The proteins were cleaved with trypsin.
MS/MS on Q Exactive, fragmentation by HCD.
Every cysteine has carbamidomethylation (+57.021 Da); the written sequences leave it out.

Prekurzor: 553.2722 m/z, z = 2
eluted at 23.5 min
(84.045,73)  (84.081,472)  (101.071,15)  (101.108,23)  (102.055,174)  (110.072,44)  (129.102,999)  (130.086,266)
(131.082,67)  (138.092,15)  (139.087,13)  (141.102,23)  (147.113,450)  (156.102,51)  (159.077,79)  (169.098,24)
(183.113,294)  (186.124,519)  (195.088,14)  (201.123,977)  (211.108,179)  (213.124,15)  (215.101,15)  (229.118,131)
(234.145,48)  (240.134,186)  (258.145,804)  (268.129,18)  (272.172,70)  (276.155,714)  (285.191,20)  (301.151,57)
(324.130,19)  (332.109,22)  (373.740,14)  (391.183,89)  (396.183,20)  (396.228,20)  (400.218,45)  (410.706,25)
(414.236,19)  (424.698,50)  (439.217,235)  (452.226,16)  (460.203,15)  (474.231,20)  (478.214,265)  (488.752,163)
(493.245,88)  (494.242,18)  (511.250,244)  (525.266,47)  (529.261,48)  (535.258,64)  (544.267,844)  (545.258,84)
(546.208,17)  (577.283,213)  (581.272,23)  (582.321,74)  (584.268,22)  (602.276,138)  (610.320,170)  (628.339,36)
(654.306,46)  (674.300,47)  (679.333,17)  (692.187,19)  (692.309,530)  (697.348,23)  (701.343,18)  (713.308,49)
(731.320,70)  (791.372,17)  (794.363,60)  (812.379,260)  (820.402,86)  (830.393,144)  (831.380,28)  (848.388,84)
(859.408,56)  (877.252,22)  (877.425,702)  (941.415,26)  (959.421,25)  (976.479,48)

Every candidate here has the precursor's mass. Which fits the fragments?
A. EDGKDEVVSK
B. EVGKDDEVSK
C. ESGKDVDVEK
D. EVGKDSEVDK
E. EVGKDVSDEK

The answer is E, EVGKDVSDEK.

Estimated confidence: firm, 99%
Peak identities:
mz,ion
84.045,E-H2O immonium
84.081,K-NH3 immonium
101.108,K immonium
102.055,a1
129.102,y1-H2O
130.086,y1-NH3
147.113,y1
186.124,int. GK
201.123,a2
211.108,b2-H2O
215.101,int. DV
229.118,b2
258.145,a3
268.129,b3-H2O
276.155,y2
285.191,int. VGK
301.151,int. GKD
332.109,int. SDE
391.183,y3
396.228,b4-H2O
400.218,int. VGKD
410.706,y7^2
414.236,b4
439.217,y8^2
460.203,y4-H2O
478.214,y4
488.752,y9^2
511.250,b5-H2O
529.261,b5
544.267,precursor-H2O^2
577.283,y5
610.320,b6-H2O
674.300,y6-H2O
692.309,y6
697.348,b7-H2O
812.379,b8-H2O
820.402,y7
830.393,b8
859.408,y8-H2O
877.425,y8
941.415,b9-H2O
959.421,b9